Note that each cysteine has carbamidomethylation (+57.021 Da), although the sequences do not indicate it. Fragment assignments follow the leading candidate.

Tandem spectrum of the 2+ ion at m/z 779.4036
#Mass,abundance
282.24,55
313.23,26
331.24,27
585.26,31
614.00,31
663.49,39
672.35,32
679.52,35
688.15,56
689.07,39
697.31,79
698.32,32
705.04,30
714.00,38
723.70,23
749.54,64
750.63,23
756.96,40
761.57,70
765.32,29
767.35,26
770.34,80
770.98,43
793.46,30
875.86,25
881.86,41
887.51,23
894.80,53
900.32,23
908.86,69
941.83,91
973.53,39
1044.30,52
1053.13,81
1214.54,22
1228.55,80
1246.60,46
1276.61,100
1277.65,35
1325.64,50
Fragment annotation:
  765.32 y7
  1276.61 y13
  282.24 b3 +PLA
  793.46 b9
  1325.64 b14
  770.34 precursor-H2O++
  1277.65 y13 13C
First choice: PLAPGSAAQTNSMVTL
Probability correct: 0.80
Precursor neutral mass: 1556.793 Da

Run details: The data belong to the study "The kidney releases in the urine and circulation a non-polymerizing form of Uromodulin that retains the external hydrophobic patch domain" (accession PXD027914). Taxonomy: Homo sapiens. Immunoprecipitation with anti-THP+EHP antibody; urea denaturation, TCEP reduction, chloroacetamide alkylation, PNGase F deglycosylation, trypsin/LysC or chymotrypsin digestion, C18 cleanup; Orbitrap Fusion Lumos (CID or EThcD) or Exploris 480 with FAIMS. Sample conditions: method: Orbitrap Fusion Lumos, chymotrypsin digest, CID. Protein digestion was performed with chymotrypsin. Fragmentation technique: CID. Fragment masses are of low resolution, good to about 0.5 m/z.